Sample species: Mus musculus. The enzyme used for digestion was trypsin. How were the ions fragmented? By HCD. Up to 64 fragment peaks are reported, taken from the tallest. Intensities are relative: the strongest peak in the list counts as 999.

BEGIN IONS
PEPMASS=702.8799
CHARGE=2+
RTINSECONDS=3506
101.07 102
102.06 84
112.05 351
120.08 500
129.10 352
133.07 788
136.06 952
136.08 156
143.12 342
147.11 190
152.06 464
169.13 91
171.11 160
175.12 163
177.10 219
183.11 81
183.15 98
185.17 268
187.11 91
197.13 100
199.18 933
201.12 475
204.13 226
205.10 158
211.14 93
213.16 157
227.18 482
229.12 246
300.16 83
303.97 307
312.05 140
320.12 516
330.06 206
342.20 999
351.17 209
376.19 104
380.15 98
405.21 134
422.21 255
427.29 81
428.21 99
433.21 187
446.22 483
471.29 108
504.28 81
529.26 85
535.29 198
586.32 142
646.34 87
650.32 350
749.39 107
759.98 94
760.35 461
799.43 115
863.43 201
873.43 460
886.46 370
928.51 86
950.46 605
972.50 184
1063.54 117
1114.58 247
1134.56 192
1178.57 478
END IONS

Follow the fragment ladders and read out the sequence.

For the precursor at m/z 702.8799 in charge state 2+, the neutral mass is 1403.745 Da.

y ions, from the C-terminus, starting at water plus a proton (19.018):
y1 147.11: +128.09 = K
y2 204.13: +57.02 = G
y3 351.17: +147.04 = M(+15.99)
y4 422.21: +71.04 = A
y5 535.29: +113.08 = L/I
y6 650.32: +115.03 = D
y7 749.39: +99.07 = V
y8 863.43: +114.04 = N
y9 950.46: +87.03 = S
y10 1063.54: +113.08 = L/I
y11 1178.57: +115.03 = D
Difference between MH+ and the last y ion: 226.18 = maybe L/I + L/I

b ladder (N-terminus first), start = proton (1.007):
b2 227.18: +226.17 = maybe L/I + L/I
b3 342.20: +115.02 = D

Putting the steps together: [226.17]DLSNVDLAM[+15.9949]GK. This is not a full sequence. I and L are not distinguished.

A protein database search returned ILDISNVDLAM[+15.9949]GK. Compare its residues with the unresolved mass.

Gap 226.17 -> IL (226.168)
Total: 1403.733 Da calculated, 1403.745 Da from the precursor.

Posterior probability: 0.90
Ions assigned:
- 129.10: y1-H2O
- 147.11: y1
- 187.11: y2-NH3
- 199.18: a2
- 204.13: y2
- 227.18: b2
- 300.16: internal-DLA
- 342.20: b3
- 351.17: y3
- 422.21: y4
- 471.29: y5-CH4SO
- 535.29: y5
- 586.32: y6-CH4SO
- 650.32: y6
- 749.39: y7
- 799.43: y8-CH4SO
- 863.43: y8
- 886.46: y9-CH4SO
- 950.46: y9
- 1063.54: y10
- 1114.58: y11-CH4SO
- 1178.57: y11